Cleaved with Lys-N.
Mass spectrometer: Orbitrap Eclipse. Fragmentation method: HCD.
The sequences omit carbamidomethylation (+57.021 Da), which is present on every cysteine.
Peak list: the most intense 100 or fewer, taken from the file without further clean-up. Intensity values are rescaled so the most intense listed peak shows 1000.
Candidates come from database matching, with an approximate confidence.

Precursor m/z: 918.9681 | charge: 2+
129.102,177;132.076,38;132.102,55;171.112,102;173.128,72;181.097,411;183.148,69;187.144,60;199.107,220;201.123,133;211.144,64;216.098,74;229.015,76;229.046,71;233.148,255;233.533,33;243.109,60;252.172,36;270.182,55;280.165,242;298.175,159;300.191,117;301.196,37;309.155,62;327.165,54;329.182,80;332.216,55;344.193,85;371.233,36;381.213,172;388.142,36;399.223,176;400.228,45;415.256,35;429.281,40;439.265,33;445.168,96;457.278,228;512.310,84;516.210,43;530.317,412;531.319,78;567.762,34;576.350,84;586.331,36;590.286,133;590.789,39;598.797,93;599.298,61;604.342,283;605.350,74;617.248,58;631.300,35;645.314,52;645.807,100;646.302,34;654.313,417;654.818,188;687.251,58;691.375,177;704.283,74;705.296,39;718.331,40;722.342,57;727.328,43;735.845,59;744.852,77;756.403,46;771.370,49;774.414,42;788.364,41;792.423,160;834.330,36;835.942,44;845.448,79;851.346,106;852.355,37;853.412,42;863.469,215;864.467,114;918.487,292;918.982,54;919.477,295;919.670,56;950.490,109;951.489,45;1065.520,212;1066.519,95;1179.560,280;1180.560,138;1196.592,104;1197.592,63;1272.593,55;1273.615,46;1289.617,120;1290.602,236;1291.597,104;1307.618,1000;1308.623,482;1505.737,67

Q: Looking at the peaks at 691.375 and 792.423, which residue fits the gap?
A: gap=101.048; residue=threonine (T); residue mass=101.048

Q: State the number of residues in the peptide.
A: A total of 17 residues.

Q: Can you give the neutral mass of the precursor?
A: Taking the proton mass 1.00728 off the m/z and then multiplying by 2 gives 1835.922 Da.

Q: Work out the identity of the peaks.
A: 132.10 (y1+) | 233.15 (y2+) | 332.22 (y3+) | 530.32 (y5+) | 344.19 (b3+) | 457.28 (b4+) | 604.34 (b5+) | 691.38 (b6+) | 792.42 (b7+) | 863.47 (b8+) | 950.49 (b9+) | 1065.52 (b10+) | 1179.56 (b11+) | 590.29 (b11++) | 1307.62 (b12+) | 654.31 (b12++) | 1505.74 (b14+) | 853.41 (b16++) | 415.26 (y4-H2O+) | 512.31 (y5-H2O+) | 199.11 (b2-NH3+) | 327.17 (b3-NH3+) | 439.27 (b4-H2O+) | 586.33 (b5-H2O+) | 774.41 (b7-H2O+) | 845.45 (b8-H2O+) | 1289.62 (b12-H2O+) | 1290.60 (b12-NH3+) | 645.31 (b12-H2O++) | 645.81 (b12-NH3++) | 744.85 (b14-NH3++) | 429.28 (a4+) | 576.35 (a5+) | 173.13 (internal-TV-CO) | 201.12 (internal-TV) | 216.10 (internal-SQ) | 243.11 (internal-NQ) | 280.17 (internal-PTV-H2O) | 298.18 (internal-PTV) | 329.18 (internal-SQI) | 388.14 (internal-ASDN) | 399.22 (internal-PTVT) | 445.17 (internal-SDNQ) | 400.23 (internal-PTVT isotope) | 531.32 (y5+ isotope) | 590.79 (b11++ isotope) | 605.35 (b5+ isotope) | 654.82 (b12++ isotope) | 864.47 (b8+ isotope) | 951.49 (b9+ isotope) | 1066.52 (b10+ isotope) | 1180.56 (b11+ isotope) | 1291.60 (b12-NH3+ isotope) | 1308.62 (b12+ isotope)

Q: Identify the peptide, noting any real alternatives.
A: KSQIFSTASDNQPTVTI (very high)